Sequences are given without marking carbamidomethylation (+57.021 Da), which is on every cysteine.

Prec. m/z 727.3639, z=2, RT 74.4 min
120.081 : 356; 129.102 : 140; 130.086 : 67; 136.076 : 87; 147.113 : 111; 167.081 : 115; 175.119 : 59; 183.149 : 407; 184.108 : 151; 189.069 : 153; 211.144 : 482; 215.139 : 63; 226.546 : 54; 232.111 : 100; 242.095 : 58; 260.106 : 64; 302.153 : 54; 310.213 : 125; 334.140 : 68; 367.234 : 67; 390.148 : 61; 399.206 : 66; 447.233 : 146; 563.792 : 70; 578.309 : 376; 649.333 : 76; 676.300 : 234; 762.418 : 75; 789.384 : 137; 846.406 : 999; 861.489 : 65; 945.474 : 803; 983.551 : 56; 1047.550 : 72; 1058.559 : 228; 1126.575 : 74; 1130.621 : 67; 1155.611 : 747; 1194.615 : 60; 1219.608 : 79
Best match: QMFGEVINM(ox)LQK
Probability: 99%
Lower-ranked matches: n/a
Modified residues: oxidation on M9
Backbone bonds with an ion: 6 of 11
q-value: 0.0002
Residues the ladder does not order: Q1-M2, G4-E5, N8-Q11
Fragment matches:
120.081 : 356 <imm F>; 129.102 : 140 <y1-H2O>; 130.086 : 67 <y1-NH3>; 136.076 : 87 <?>; 147.113 : 111 <y1>; 167.081 : 115 <?>; 175.119 : 59 <?>; 183.149 : 407 <?>; 184.108 : 151 <?>; 189.069 : 153 <?>; 211.144 : 482 <?>; 215.139 : 63 <?>; 226.546 : 54 <?>; 232.111 : 100 <a2>; 242.095 : 58 <b2-H2O>; 260.106 : 64 <b2>; 302.153 : 54 <?>; 310.213 : 125 <?>; 334.140 : 68 <?>; 367.234 : 67 <?>; 390.148 : 61 <b3-NH3>; 399.206 : 66 <?>; 447.233 : 146 <?>; 563.792 : 70 <?>; 578.309 : 376 <?>; 649.333 : 76 <y5>; 676.300 : 234 <?>; 762.418 : 75 <y6>; 789.384 : 137 <?>; 846.406 : 999 <?>; 861.489 : 65 <y7>; 945.474 : 803 <?>; 983.551 : 56 <y9-CH4SO>; 1047.550 : 72 <y9>; 1058.559 : 228 <?>; 1126.575 : 74 <?>; 1130.621 : 67 <y10-CH4SO>; 1155.611 : 747 <?>; 1194.615 : 60 <y10>; 1219.608 : 79 <?>

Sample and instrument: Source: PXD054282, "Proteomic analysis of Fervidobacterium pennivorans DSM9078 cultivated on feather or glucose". The sample originates from Fervidobacterium pennivorans DSM 9078. Conditions of this sample: strain: DSM 9078; genome: CP003260. Proteolysis was carried out with trypsin. Note that the instrument was Orbitrap Exploris 480.